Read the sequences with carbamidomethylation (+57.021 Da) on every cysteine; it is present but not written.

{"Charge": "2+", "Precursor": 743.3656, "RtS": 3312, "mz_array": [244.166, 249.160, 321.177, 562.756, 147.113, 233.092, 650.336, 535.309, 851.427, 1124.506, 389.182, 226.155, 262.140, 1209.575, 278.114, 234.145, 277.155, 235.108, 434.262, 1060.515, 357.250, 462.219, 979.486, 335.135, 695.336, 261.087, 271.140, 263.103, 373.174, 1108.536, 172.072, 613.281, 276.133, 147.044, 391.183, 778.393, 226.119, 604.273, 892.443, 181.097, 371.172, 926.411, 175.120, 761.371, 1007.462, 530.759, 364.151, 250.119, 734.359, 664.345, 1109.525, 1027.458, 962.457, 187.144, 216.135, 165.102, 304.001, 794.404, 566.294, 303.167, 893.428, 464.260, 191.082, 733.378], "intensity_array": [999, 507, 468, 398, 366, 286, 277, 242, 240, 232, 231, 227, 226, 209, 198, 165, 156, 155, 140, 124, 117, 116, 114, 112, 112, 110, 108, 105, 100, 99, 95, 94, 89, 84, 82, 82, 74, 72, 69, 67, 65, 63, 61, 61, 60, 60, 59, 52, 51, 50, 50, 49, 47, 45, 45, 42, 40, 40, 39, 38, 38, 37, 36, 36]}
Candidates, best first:
#1 IYTEQGVEEYVR (99%)
PTMs: none
Monoisotopic mass: 1484.7147 Da
Error: +1.3 ppm
Taxon: Bos taurus
Order not shown by the fragments: I1-Y2, E9-V11
Explained peaks:
175.120  y1
566.294  y4
695.336  y5
794.404  y6
851.427  y7
979.486  y8
1108.536  y9
1209.575  y10
277.155  b2
962.457  y8-NH3
249.160  a2
734.359  precursor-H2O^2

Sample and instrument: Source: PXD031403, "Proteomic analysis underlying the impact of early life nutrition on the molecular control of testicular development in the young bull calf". The specimen is from Bos taurus. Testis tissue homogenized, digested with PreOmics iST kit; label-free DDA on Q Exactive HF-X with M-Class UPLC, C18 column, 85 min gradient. Sample conditions: material: testes parenchyma. Digestion protease: trypsin. Fragmentation method: HCD.